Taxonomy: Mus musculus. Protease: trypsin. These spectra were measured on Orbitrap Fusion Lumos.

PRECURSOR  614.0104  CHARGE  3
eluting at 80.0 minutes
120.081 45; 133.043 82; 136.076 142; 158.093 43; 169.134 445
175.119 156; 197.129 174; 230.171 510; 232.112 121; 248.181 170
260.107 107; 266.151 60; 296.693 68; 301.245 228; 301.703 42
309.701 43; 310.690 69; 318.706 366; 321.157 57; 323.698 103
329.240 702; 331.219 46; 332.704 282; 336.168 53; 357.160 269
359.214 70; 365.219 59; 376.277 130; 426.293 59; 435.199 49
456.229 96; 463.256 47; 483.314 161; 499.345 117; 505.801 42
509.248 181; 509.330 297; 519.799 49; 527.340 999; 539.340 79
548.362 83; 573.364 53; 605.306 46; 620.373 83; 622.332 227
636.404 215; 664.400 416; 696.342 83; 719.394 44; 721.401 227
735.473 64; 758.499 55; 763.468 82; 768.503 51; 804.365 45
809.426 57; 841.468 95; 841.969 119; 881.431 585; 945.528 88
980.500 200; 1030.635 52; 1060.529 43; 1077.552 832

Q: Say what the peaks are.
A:
133.043  immonium C(cam)
136.076  immonium Y
158.093  y1-17
169.134  internal VP-28
175.119  y1
197.129  internal VP
230.171  whole tag
232.112  internal VC[Carbamidomethyl]-28
260.107  internal VC[Carbamidomethyl]
301.245  a1
321.157  y2-17
323.698  b4-18^2+
329.240  b1
332.704  b4^2+
336.168  internal PTH
357.160  internal PVC[Carbamidomethyl]
426.293  b2
435.199  y3-17
456.229  internal VPVC[Carbamidomethyl]
499.345  a3
509.248  y4
509.330  b3-18
527.340  b3
605.306  y5-17
622.332  y5
636.404  a4
664.400  b4
721.401  y6
735.473  a5
763.468  b5
881.431  y7
980.500  y8
1060.529  y9-17
1077.552  y9

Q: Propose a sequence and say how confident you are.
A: [TMT6plex]-VPTHVPVC[Carbamidomethyl]VLGNYR
How sure: 99%
Alternatives: none in contention

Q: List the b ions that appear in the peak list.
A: b1, b2, b3, b4 and b5.

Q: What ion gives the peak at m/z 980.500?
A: The signal at m/z 980.500 is annotated y8: the last 8 residues (VCVLGNYR), charge 1+.